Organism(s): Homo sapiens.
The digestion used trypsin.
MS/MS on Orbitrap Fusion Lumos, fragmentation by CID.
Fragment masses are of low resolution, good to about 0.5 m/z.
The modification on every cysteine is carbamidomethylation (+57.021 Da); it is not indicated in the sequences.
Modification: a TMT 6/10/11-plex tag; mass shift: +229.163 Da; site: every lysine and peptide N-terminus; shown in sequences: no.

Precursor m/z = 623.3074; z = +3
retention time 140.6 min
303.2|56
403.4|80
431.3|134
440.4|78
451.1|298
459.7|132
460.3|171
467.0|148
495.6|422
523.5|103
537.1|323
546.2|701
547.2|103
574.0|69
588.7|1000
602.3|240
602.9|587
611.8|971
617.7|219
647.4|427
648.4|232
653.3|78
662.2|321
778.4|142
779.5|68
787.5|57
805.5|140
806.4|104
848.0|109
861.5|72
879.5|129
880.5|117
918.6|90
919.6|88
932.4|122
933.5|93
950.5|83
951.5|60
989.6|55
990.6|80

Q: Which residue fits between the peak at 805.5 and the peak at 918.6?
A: That is a gap of 113.1, so it matches leucine or isoleucine (L/I) (residue mass 113.1).

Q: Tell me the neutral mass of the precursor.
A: From (m/z − 1.00728) × 3 we get 1866.900 Da.

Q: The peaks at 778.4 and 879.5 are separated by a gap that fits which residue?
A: Measured gap 101.1 versus residue mass 101.0: a match to threonine (T).

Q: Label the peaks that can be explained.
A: y2 = 303.2, y3 = 431.3, y5 = 647.4, y6 = 778.4, y7 = 879.5, y7 2+ = 440.4, y8 = 950.5, b5 = 805.5, b5 2+ = 403.4, b6 = 918.6, b7 = 989.6, b7 2+ = 495.6, b9 2+ = 611.8, b10 2+ = 662.2, y7-H2O = 861.5, y8-H2O 2+ = 467.0, y9-H2O 2+ = 523.5, y10-H2O 2+ = 574.0, b5-H2O = 787.5, b8-H2O 2+ = 537.1, b8 2+ or y4 = 546.2, precursor-H2O 3+ = 617.7, y5 isotope = 648.4, y6 isotope = 779.5, y8 isotope = 951.5

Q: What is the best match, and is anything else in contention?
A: DPFDTLATMTDQQR
Certainty: very high

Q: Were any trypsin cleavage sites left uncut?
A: No.